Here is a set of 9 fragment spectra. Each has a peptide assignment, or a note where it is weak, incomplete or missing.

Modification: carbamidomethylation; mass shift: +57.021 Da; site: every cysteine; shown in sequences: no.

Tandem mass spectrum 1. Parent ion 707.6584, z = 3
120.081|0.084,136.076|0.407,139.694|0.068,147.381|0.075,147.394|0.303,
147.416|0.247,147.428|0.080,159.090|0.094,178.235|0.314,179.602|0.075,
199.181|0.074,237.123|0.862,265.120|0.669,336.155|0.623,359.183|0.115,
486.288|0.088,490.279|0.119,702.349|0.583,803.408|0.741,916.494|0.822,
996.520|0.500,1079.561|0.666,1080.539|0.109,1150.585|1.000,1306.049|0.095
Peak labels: none made
Peptide: none found

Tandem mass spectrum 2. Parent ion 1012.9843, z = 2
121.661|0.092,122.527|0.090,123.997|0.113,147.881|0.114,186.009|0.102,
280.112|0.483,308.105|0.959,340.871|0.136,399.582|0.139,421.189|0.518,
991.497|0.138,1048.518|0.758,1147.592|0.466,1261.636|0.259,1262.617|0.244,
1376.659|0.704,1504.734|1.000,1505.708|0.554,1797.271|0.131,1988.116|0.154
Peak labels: none made
Peptide: no peptide assigned

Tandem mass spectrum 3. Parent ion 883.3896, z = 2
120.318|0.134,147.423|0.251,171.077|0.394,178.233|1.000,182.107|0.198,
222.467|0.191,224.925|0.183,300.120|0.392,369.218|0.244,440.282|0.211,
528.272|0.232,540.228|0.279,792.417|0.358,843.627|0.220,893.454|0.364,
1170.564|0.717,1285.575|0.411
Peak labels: 792.417 = y7; 893.454 = y8 +T; 1170.564 = y11 +GGY; 1285.575 = y12 +D; 171.077 = b2-H2O; 300.120 = b3-H2O
Peptide: STEYDGGYTSESQTIK
Est. probability: 90%

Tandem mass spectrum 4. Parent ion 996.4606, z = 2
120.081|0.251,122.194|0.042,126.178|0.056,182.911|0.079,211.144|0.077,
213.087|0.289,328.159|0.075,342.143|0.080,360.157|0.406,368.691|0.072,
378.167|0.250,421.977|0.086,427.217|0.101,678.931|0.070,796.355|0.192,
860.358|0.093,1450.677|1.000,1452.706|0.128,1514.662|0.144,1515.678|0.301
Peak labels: none made
Peptide: no peptide assigned

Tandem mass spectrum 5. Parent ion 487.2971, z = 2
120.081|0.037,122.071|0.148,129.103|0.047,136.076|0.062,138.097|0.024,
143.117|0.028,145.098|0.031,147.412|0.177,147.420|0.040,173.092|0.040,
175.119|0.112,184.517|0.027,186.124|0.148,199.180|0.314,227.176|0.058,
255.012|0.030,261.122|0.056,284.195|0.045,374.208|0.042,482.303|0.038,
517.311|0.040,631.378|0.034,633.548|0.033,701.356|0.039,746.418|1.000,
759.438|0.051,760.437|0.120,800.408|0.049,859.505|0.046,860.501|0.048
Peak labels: none made
Peptide: unassigned

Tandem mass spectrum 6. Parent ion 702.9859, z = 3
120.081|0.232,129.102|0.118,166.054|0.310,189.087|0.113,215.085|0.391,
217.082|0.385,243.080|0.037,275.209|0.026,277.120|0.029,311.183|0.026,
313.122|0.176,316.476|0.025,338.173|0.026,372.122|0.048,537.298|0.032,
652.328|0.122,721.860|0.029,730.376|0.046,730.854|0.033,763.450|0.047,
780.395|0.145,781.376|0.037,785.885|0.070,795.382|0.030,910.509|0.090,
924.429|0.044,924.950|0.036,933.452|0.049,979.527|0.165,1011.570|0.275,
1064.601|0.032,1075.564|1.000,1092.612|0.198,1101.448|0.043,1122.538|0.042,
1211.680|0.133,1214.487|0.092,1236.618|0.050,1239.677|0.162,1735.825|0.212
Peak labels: none made
Peptide: no confident match

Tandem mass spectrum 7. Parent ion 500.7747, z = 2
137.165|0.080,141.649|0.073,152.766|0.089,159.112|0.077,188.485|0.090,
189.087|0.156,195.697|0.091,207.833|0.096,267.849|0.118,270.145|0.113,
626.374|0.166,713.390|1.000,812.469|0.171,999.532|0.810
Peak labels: 626.374 = y6; 713.390 = y7 +S; 812.469 = y8 +V; 189.087 = b2 +ST; 270.145 = b3-H2O
Peptide: STVSAASHLK
Est. probability: 90%

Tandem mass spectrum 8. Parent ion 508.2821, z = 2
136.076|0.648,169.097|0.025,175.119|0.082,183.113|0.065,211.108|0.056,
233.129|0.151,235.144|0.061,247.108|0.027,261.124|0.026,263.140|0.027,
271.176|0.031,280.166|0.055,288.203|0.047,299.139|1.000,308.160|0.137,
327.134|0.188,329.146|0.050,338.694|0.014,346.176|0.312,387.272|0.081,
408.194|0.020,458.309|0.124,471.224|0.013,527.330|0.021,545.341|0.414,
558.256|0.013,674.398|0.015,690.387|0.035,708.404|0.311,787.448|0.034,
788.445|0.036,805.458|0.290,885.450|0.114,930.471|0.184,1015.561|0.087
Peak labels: none made
Peptide: unknown

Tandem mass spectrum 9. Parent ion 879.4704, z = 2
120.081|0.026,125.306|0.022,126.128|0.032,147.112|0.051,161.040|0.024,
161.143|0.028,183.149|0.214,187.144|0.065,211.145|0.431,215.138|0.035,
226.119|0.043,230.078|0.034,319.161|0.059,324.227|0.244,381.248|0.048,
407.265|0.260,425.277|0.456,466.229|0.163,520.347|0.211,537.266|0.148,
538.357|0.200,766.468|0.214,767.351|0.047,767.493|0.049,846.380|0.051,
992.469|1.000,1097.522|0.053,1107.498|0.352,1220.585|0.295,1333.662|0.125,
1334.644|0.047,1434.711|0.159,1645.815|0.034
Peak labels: none made
Peptide: unassigned

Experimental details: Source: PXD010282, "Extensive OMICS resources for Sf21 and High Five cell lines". Species listed for the study: Spodoptera frugiperda and Trichoplusia ni. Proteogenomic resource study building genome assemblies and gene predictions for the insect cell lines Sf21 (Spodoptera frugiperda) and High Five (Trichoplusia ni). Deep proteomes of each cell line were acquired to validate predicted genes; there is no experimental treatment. The proteins had been digested by trypsin. Processing: isotope clusters collapsed and converted to charge 1; other peaks left as measured.